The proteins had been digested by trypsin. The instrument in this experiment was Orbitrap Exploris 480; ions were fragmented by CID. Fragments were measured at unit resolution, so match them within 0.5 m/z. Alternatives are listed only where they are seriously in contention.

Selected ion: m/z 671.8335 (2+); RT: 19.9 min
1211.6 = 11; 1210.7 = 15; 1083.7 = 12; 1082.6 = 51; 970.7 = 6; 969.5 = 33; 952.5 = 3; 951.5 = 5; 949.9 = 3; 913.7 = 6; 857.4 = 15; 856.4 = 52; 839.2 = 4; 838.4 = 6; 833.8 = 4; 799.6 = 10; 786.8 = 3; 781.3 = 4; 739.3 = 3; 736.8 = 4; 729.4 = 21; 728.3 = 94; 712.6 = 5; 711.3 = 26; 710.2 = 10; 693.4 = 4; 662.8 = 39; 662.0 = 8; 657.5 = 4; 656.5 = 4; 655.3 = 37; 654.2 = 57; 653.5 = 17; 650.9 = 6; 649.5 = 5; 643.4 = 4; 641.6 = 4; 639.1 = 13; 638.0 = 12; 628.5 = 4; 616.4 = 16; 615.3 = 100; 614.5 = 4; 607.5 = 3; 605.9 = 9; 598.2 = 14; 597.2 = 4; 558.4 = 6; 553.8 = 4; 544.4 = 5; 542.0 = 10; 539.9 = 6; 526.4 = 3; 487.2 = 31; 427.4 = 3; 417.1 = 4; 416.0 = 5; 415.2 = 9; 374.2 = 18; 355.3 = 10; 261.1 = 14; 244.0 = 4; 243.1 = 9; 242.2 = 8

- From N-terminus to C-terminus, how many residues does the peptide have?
  It has 14 residues.

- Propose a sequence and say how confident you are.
  AGDGNEAIGALIQN 0.99

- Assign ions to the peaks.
  y2 261.1, y3 374.2, y4 487.2, y5 558.4, y8 799.6, b5 415.2, b10 856.4, b11 969.5, b12 1082.6, b13 1210.7, y2-18 243.1, b7-17 598.2, b8-18 710.2, b8-17 711.3, b10-18 838.4, b11-18 951.5, y6 or b7 615.3, b8 or y7 728.3, prec-18(2+) 662.8, b10-18 isotope 839.2, b10 isotope 857.4, b11 isotope 970.7, b12 isotope 1083.7, b13 isotope 1211.6

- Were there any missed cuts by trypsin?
  Zero.

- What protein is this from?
  Kinesin-like protein KIF21B (Kif21b, Q9QXL1), residues 468 to 481.